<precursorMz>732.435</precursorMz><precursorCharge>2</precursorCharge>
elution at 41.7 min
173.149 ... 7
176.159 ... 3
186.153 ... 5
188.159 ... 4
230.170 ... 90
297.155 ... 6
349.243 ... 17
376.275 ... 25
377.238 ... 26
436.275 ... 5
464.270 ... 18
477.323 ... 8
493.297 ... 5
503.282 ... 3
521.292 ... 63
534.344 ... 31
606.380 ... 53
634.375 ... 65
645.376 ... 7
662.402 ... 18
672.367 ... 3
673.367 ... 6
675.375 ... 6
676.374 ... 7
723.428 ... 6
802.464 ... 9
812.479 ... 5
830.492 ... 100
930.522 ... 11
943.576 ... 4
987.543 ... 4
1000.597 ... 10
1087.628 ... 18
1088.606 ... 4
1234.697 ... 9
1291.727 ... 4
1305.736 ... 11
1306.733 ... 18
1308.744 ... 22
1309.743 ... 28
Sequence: [TMT6plex]-FSGLPAQGTK[TMT6plex] [confident]
Mods: a TMT 6/10/11-plex tag on the N-terminus and a TMT 6/10/11-plex tag on K10 | Calculated mass: 1462.8550 Da | Backbone bonds with an ion: 8 of 9
Assigned peaks:
y1 +K[TMT6plex] 376.28
y2 +T 477.32
y3 +G 534.34
y4 +Q 662.40
y6 +PA 830.49
y7 +L 943.58
y8 +G 1000.60
y9 +S 1087.63
b1 +[TMT6plex]-F 377.24
b2 +S 464.27
b3 +G 521.29
b4 +L 634.38
b6 +PA 802.46
b7 +Q 930.52
b8 +G 987.54
y4-17 645.38
y6-18 812.48
b3-18 503.28
a1 349.24
a2 436.28
a3 493.30
a4 606.38
precursor-18(2+) 723.43
int. PAQ 297.16
tag ion 230.17

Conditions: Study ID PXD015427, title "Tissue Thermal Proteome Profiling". Sample source (organism): Rattus norvegicus. The digestion used trypsin. Setup: Q Exactive, HCD.